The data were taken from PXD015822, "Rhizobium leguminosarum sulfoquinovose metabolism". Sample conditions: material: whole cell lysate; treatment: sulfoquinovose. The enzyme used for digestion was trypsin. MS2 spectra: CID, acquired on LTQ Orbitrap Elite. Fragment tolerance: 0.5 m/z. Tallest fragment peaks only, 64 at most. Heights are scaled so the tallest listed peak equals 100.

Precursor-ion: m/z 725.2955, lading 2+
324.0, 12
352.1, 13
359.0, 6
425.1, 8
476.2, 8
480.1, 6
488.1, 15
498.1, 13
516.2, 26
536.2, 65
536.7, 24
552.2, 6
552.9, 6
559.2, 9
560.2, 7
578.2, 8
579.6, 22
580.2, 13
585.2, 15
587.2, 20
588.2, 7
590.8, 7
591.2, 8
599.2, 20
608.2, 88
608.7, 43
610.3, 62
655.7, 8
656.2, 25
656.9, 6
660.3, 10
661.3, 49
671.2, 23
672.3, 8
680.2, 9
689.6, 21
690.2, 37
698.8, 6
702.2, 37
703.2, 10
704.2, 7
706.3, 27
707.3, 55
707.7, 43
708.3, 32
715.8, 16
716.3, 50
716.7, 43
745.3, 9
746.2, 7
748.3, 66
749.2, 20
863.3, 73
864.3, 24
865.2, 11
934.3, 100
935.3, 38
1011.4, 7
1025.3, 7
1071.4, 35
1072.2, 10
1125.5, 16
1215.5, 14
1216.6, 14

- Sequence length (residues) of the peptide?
  It contains 12 residues.

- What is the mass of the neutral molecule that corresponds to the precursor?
  1448.576 Da. Working: subtract the proton mass 1.00728 from the m/z, then multiply by 2.

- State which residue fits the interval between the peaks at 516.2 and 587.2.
  The observed gap, 71.0, agrees with the residue mass of alanine (A), 71.0.

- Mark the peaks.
  - y3+, 425.1
- a5+, 488.1
- b5-H2O+, 498.1
- b5+, 516.2
- y8++, 536.2
- a6+, 559.2
- y9++, 579.6
- y4+, 585.2
- b6+, 587.2
- b6+ M+1, 588.2
- y10++, 608.2
- y11++, 690.2
- b7+, 702.2
- b7+ M+1, 703.2
- precursor-H2O++, 716.3
- y5+, 748.3
- y5+ M+1, 749.2
- y6+, 863.3
- y6+ M+1, 864.3
- y7+, 934.3
- y7+ M+1, 935.3
- b9+, 1025.3
- y8+, 1071.4
- y8+ M+1, 1072.2
- y10+, 1215.5

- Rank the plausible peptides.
  AYGSHADYC(cam)YSR
Confidence: 99%
Other contenders: -

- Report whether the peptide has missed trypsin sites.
  Missed cleavages: none.